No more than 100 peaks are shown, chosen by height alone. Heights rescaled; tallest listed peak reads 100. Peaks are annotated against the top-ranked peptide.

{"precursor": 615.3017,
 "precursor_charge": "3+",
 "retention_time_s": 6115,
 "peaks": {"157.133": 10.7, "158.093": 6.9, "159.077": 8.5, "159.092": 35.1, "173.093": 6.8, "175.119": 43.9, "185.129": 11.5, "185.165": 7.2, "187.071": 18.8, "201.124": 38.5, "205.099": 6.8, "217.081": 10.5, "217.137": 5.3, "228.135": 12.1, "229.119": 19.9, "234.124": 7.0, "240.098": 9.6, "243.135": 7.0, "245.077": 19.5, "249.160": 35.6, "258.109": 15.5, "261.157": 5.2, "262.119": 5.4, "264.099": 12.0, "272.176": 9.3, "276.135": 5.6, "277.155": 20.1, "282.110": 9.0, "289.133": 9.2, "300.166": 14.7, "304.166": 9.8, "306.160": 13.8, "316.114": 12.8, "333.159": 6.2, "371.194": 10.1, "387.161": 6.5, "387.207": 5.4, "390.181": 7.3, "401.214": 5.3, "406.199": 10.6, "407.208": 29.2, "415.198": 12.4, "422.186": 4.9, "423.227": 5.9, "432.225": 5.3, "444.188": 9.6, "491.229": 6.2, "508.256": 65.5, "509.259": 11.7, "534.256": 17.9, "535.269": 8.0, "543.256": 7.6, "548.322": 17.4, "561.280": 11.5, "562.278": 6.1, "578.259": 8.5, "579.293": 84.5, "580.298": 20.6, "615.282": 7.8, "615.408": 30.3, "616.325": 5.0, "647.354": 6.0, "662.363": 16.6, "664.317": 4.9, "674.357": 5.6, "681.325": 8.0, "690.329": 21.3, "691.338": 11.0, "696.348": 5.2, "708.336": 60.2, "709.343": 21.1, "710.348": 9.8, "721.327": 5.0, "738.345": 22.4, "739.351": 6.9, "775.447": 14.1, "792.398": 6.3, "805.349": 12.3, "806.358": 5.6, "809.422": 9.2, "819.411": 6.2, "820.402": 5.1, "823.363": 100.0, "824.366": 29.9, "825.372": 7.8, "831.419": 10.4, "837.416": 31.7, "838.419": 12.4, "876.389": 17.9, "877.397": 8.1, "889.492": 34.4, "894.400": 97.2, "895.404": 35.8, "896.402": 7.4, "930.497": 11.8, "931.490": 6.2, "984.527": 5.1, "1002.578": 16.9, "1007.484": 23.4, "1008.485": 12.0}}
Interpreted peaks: 157.133 (IA-CO internal), 158.093 (y1-NH3), 159.077 (AD-CO internal), 173.093 (AT internal), 175.119 (y1), 185.129 (IA internal), 187.071 (AD internal), 205.099 (FG internal), 217.081 (DE-CO internal), 240.098 (EQ-H2O internal), 243.135 (LE internal), 245.077 (DE internal), 249.160 (a2), 258.109 (EQ internal), 276.135 (QF internal), 277.155 (b2), 289.133 (y2-NH3), 304.166 (FGV internal), 306.160 (y2), 316.114 (ADE internal), 333.159 (QFG internal), 371.194 (LEQ internal), 390.181 (y3-NH3), 406.199 (b3), 407.208 (y3), 432.225 (QFGV internal), 491.229 (y4-NH3), 508.256 (y4), 509.259 (y4 iso1), 534.256 (b4), 561.280 (y5-H2O), 579.293 (y5), 580.298 (y5 iso1), 681.325 (b5), 690.329 (y6-H2O), 691.338 (y6-H2O iso1), 708.336 (y6), 709.343 (y6 iso1), 710.348 (a6), 721.327 (b6-NH3), 738.345 (b6), 739.351 (b6 iso1), 805.349 (y7-H2O), 806.358 (y7-H2O iso1), 809.422 (a7), 819.411 (b7-H2O), 823.363 (y7), 824.366 (y7 iso1), 825.372 (y7 iso2), 837.416 (b7), 838.419 (b7 iso1), 876.389 (y8-H2O), 877.397 (y8-H2O iso1), 894.400 (y8), 895.404 (y8 iso1), 896.402 (y8 iso2), 1007.484 (y9), 1008.485 (y9 iso1)
Match: YLEQFGVIADEATTMR, 99%
Modified residues: none | Elemental formula: C81H126N20O27S | Monoisotopic mass: 1842.8822 Da | Precursor error: +0.6 ppm | Intensity explained: 71% | Neutral mass: 1842.883 Da
Apparently also in the isolation window: DIINLNPLYR [z=2] - 229.119 (b2), 548.322 (y4), 662.363 (y5), 775.447 (y6), 889.492 (y7), 1002.578 (y8)

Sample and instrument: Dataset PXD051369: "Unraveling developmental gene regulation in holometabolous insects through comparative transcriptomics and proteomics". The analysed material came from Bombyx mori. Experimental condition: material: whole animal; time: egg, freshly laid (white); stage: egg. The peptides result from digestion with trypsin. Note that the data were acquired on Orbitrap Exploris 480 with HCD fragmentation.